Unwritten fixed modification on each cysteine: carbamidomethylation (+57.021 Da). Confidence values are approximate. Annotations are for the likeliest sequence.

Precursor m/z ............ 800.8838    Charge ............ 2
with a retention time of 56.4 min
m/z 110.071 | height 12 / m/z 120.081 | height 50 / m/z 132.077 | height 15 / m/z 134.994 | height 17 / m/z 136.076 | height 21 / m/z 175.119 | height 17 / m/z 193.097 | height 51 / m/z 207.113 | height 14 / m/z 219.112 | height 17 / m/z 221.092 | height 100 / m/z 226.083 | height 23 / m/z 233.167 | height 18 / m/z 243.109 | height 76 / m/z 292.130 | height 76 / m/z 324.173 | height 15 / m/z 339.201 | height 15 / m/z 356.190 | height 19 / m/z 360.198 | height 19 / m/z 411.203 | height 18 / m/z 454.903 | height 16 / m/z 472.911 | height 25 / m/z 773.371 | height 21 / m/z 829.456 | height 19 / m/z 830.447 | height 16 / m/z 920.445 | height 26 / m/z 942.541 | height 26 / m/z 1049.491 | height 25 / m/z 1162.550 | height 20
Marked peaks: 339.201 [y3]; 773.371 [y7]; 920.445 [y8]; 1049.491 [y9]; 221.092 [b2]; 292.130 [b3]; 193.097 [a2]; 219.112 [AF internal]; 120.081 [immonium F]; 136.076 [immonium Y]
Plausible peptides:
  GYAFIEFASFEDAK(+6) - 0.99
Mods: a heavy SILAC label on K14
Calculated mass: 1599.7553 Da
Precursor mass error: -1.4 ppm
Backbone bonds with an ion: 6 of 13
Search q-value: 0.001
From protein: Nucleolin (Ncl, P09405)
Location: 525-538
Protein's organism: Mus musculus

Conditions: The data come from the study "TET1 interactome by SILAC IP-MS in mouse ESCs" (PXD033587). Biological source: Mus musculus. Conditions of this sample: material: embryonic stem cells; silac mix: Tet1 FLAG IP (light) vs empty vector IP (heavy). Proteins were proteolysed with trypsin. Fragment spectra were generated by HCD and measured on LTQ Orbitrap Velos.